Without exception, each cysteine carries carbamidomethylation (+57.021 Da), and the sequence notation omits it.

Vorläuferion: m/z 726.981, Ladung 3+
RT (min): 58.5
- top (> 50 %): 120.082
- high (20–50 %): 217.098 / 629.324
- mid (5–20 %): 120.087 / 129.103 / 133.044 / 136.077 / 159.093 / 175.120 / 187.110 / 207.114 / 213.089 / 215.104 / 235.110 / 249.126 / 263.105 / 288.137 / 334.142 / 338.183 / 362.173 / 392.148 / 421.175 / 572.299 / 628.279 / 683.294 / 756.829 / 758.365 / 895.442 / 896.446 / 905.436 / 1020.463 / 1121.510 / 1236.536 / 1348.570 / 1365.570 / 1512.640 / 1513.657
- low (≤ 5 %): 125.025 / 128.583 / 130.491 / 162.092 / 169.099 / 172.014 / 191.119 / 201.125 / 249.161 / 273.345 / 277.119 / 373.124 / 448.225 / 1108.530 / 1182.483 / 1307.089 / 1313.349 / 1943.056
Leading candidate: FSAFDVFEDTDFEGPHYR (probable, 90%)
PTMs: none | Chemical formula: C101H131N23O32 | Matched intensity: 73% | Bonds covered: 12 of 17 | Protein: RB1-inducible coiled-coil protein 1 isoform X1 (LOC113501058, A0A7E5WB03) | Protein's organism: Trichoplusia ni | Measured neutral mass: 2177.921 Da | Order not fixed by the main ion series: F1-S2, A3-V6, P15-H16
Peak labels: 120.082 -> F immonium, 629.324 -> y5, 217.098 -> b2-H2O, 207.114 -> a2, 905.436 -> y7, 235.110 -> b2, 288.137 -> b3-H2O, 1365.570 -> y11, 334.142 -> int(AFD), 1236.536 -> y10, 572.299 -> y4, 1020.463 -> y8, 758.365 -> y6, 136.077 -> Y immonium, 175.120 -> y1, 263.105 -> int(FD), 362.173 -> int(FDV), 756.829 -> y12++, 392.148 -> int(FED), 215.104 -> int(DV), 187.110 -> int(DV-CO), 1121.510 -> y9, 683.294 -> y11++, 338.183 -> y2, 249.126 -> int(FE-CO), 1512.640 -> y12, 421.175 -> int(SAFD), 277.119 -> int(FE)

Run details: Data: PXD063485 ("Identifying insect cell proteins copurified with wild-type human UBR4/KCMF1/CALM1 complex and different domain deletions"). Sample organism: Trichoplusia ni. Recorded for this sample: strain: High Five cells; material: purified recombinant human UBR4/KCMF1/CALM1 complex with copurified insect proteins; extract: HisTrap affinity and size-exclusion purification. Peptides were generated by digestion with trypsin. Instrument used: Orbitrap Exploris 480. Fragmentation used: HCD.